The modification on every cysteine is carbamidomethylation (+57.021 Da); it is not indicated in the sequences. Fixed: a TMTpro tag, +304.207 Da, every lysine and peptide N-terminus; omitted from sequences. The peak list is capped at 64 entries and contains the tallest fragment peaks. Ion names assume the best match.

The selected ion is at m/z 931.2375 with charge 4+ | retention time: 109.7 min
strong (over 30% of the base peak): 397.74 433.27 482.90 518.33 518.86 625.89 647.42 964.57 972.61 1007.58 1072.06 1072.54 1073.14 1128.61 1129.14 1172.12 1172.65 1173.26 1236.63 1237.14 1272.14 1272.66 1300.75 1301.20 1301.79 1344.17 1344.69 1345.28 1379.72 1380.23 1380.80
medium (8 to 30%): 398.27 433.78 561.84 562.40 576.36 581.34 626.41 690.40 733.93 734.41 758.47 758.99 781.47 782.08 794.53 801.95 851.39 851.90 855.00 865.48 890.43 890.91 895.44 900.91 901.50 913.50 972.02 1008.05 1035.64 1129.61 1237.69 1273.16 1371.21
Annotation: y14^2+ 758.47 | y15^2+ +S 801.95 | y16^2+ +V 851.39 | y17^2+ +V 900.91 | y19^2+ +AA 972.02 | y20^2+ +A 1007.58 | y21^2+ +E 1072.54 | y22^2+ +L 1128.61 | y23^2+ +S 1172.12 | y23^3+ 782.08 | y24^2+ +E 1236.63 | y25^2+ +A 1272.14 | y26^2+ +G 1300.75 | y27^2+ +S 1344.17 | b3 +TAV 576.36 | b4 +A 647.42 | b5 +M(ox) 794.53 | b6 +A 865.48 | b7 +V 964.57 | b8 +A 1035.64 | y4-18 398.27 | b12 or y28^2+ 1379.72
Candidate sequences:
  TAVAM(ox)AVASGAESLEAAAVVSGETALRDEDLAAVR (0.99)
Modifications: oxidation on M5
Elemental formula: C150[13C]7H266N42[15N]2O57S
Calculated monoisotopic mass: 3720.9165 Da
Mass error: +1.2 ppm
Matched intensity: 30%
Backbone bonds with an ion: 18 of 34
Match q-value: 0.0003
Taxon: Streptomyces formicae
Precursor neutral mass: 3720.921 Da

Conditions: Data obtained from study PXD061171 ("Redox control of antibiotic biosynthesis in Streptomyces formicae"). Origin (species): Streptomyces formicae. Sample conditions: material: whole-cell biomass; medium: SFM agar; time: 5 days growth. Digestion of the proteins employed trypsin. The instrument in this experiment was Orbitrap Eclipse; ions were fragmented by CID. Low-resolution MS/MS; allow 0.5 m/z on fragment masses.